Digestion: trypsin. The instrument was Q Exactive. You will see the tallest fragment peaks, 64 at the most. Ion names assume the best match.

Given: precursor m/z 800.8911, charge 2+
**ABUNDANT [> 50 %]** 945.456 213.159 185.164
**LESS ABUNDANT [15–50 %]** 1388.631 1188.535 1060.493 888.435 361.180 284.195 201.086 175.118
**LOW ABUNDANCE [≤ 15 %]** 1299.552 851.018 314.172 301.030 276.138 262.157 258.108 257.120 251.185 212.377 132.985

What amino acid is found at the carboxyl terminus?
R (arginine).

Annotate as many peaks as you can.
y1 (175.118), y3 (361.180), y8 (888.435), y9 (945.456), y10 (1060.493), y12 (1188.535), y14 (1388.631), b2 (213.159), b3 (284.195), a2 (185.164), AE internal (201.086), AEG internal (258.108), LAE internal (314.172)

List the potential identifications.
VLAEGAN(deam)GPTTLDADR
Confidence in the match: very strong